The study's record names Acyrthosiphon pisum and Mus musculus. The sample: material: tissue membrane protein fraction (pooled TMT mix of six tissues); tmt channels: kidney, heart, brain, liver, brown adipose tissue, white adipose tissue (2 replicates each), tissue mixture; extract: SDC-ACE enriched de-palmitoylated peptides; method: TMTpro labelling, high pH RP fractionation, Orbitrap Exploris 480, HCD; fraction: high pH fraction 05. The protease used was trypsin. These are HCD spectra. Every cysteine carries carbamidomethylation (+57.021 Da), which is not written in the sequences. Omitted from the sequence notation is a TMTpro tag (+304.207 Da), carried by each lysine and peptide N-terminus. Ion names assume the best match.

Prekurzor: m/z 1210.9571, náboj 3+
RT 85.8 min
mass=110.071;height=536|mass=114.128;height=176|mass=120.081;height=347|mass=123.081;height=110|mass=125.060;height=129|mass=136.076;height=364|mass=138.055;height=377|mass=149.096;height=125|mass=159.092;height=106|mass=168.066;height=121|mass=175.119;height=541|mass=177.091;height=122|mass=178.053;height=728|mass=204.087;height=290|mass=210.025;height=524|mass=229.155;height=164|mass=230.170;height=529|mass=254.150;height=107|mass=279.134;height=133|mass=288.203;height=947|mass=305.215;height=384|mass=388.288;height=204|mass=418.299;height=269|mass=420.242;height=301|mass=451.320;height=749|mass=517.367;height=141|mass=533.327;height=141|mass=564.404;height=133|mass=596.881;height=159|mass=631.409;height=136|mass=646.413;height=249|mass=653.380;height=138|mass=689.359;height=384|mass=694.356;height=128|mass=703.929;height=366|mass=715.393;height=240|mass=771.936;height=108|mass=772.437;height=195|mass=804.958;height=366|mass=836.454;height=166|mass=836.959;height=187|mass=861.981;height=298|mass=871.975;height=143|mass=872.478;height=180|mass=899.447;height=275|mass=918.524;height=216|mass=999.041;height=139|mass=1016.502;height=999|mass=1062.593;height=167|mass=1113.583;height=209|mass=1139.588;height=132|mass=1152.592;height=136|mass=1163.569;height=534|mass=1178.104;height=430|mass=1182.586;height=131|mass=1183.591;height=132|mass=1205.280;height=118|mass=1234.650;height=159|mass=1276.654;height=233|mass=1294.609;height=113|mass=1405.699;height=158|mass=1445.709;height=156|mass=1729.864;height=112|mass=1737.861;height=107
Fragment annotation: 120.081 [imm F], 175.119 [y1], 288.203 [y2], 305.215 [tag ion], 420.242 [b1], 533.327 [b2], 596.881 [b5²⁺], 646.413 [b3], 689.359 [y7], 703.929 [b7²⁺], 804.958 [b9²⁺], 861.981 [b10²⁺], 918.524 [b11²⁺], 1016.502 [y10], 1113.583 [b14²⁺], 1163.569 [y11], 1178.104 [b15²⁺], 1205.280 [precursor-NH3³⁺], 1234.650 [b16²⁺], 1276.654 [y12], 1405.699 [y13]
Interpretation: DLLNKVDSDNLCTEEIFPTEGAGTDLR
Match probability: 0.99
Modifications: only the fixed ones; Chemical formula: C143[13C]14H254N36[15N]4O55S; Calculated monoisotopic mass: 3629.8380 Da; Error: +3.2 ppm; Explained intensity: 45%; Bond coverage: 15 of 26; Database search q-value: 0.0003